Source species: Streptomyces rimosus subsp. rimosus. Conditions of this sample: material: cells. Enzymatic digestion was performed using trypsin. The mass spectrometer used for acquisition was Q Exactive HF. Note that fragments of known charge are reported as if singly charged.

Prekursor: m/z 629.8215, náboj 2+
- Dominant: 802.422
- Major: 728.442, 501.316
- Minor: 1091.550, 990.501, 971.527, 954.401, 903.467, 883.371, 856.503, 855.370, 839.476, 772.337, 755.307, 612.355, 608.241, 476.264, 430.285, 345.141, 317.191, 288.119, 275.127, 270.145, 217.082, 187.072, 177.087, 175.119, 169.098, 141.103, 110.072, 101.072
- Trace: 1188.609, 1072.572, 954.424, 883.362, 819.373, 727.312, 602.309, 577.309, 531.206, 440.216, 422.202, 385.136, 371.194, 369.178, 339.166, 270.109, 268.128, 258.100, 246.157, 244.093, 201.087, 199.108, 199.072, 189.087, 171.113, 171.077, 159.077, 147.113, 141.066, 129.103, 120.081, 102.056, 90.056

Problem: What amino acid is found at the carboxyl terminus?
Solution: The residue is arginine (R).

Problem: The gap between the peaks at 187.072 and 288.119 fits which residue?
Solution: Here the gap is 101.047, a match for threonine (T) with its residue mass of 101.048.

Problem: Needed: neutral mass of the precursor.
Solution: 1257.628 Da. Working: subtract the proton mass 1.00728 from the m/z, then multiply by 2.

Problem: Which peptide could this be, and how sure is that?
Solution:
1) ADTDQVQALAAR	99%

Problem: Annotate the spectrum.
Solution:
101.072  immonium Q
159.077  a(2)
175.119  y(1)
187.072  b(2)
246.157  y(2)
270.109  b(3)-H2O
288.119  b(3)
317.191  y(3)
345.141  int. TDQ
385.136  b(4)-H2O
501.316  y(5)
531.206  b(5)
728.442  y(7)
839.476  y(8)-NH3
856.503  y(8)
971.527  y(9)
1072.572  y(10)

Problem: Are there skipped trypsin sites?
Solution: Count: 0.

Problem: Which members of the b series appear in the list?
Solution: b2, b3 and b5.